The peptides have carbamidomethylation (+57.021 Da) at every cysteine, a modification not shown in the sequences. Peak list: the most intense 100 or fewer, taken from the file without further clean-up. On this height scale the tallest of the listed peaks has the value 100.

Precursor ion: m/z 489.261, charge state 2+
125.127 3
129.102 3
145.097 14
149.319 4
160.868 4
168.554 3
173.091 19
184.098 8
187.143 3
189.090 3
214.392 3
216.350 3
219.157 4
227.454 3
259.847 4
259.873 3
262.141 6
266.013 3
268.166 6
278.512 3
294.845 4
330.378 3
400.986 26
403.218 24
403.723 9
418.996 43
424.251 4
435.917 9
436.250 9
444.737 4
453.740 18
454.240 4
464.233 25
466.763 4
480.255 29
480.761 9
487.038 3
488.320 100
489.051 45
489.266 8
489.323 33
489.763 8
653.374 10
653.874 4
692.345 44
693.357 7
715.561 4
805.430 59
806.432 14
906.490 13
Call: TALK(+100.02)TSEK (prob. 90%)
Protein: Nuclear fusion protein FUS1 (FUS1, P11710)
Observed mass: 976.507 Da
Order taken from the database: T1-A2, T5-K8
Peak assignments: {"464.23": "y4", "692.35": "y5", "805.43": "y6", "403.22": "y6++", "173.09": "b2", "129.10": "y1-H2O", "268.17": "b3-H2O", "145.10": "a2", "480.26": "precursor-H2O++", "403.72": "y6++ isotope", "480.76": "precursor-H2O++ isotope", "806.43": "y6 isotope"}

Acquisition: Sample: Saccharomyces cerevisiae. Mitoplast proteins acetone-precipitated, reduced, alkylated, trypsin-digested, oxidised with H2O2, C18 SPE; 5% kept for protein background, 95% enriched with anti-succinyllysine antibody resin; LC-MS/MS on LTQ Orbitrap Elite. The digesting enzyme was trypsin. Instrument used: LTQ Orbitrap Elite. Fragmentation used: HCD.